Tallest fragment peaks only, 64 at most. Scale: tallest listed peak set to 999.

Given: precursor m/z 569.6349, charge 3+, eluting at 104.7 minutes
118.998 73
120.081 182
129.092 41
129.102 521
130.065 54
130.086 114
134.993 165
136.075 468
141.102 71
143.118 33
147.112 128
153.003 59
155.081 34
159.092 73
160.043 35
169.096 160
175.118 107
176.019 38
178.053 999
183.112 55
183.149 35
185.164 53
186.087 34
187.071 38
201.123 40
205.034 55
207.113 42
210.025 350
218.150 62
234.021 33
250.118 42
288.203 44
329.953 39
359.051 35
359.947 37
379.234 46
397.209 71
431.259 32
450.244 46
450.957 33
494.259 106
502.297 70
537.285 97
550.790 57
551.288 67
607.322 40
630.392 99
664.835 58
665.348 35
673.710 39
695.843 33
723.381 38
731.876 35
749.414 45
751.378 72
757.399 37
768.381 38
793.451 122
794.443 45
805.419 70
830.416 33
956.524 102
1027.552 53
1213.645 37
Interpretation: PPAIDWAYYKANVAK
Certainty: high
Not ruled out: none
Modified residues: none
Formula: C82H119N19O21
Error: +0.0 ppm
Share of listed intensity explained: 43%
Bond coverage: 12 of 14
Protein match: ATP synthase peripheral stalk subunit d, mitochondrial (ATP5PD, O75947)
Position in protein: 49-63
Measured neutral mass: 1705.883 Da
Annotation: 129.102 y1-H2O; 136.075 Imm-Y; 147.112 y1; 793.451 y7; 130.086 y1-NH3; 494.259 b5; 956.524 y8; 630.392 y6; 537.285 y14+++; 159.092 Imm-W; 751.378 b7; 397.209 int. PAID; 502.297 y5; 805.419 y14++; 218.150 y2; 664.835 y11++; 1027.552 y9; 379.234 b4; 201.123 y2-NH3; 607.322 y10++; 723.381 a7; 1213.645 y10; 695.843 b12++; 431.259 y4

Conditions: The study covers Homo sapiens and Mus musculus. The sample was digested using trypsin. Spectra were acquired on Q Exactive.